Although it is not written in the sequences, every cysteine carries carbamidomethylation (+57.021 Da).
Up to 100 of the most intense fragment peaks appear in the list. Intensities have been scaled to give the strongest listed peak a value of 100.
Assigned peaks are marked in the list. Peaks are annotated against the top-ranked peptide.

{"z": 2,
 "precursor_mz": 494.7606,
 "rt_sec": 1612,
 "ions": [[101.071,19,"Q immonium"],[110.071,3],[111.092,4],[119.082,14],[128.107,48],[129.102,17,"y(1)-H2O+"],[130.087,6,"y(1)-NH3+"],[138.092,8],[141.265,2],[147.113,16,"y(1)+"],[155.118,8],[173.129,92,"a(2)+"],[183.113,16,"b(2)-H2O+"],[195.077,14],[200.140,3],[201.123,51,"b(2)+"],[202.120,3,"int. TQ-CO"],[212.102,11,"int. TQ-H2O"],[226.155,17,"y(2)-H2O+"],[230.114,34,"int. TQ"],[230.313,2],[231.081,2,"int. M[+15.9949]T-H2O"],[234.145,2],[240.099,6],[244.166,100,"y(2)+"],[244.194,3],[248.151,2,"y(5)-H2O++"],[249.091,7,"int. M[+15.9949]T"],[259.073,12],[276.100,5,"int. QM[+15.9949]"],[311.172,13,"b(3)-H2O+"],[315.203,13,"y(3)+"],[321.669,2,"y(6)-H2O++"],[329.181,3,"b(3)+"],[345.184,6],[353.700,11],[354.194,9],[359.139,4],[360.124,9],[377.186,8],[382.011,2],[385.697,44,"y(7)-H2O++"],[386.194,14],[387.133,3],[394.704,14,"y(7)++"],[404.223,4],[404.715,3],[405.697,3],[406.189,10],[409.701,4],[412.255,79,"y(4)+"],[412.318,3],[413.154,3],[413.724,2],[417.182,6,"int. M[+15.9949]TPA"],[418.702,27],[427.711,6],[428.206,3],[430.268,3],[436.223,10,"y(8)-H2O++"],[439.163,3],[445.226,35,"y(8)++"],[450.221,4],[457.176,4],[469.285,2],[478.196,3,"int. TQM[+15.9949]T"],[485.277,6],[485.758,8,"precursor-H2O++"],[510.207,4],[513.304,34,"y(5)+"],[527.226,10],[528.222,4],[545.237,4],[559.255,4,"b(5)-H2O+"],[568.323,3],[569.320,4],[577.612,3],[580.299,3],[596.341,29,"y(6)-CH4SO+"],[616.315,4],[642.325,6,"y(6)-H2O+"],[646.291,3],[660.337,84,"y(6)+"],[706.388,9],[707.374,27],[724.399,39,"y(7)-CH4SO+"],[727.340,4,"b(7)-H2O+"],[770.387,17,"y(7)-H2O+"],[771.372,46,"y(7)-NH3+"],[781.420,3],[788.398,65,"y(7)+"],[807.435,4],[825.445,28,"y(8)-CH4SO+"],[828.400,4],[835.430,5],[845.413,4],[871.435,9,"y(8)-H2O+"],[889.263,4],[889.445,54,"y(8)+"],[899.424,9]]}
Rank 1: VTQM[+15.9949]TPAPK - near certain
Modifications: oxidation on M4
Formula: C42H73N11O14S
Mass error: +0.7 ppm
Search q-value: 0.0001
Precursor neutral mass: 987.507 Da

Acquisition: The proteins underwent trypsin digestion. Spectra were acquired by HCD fragmentation.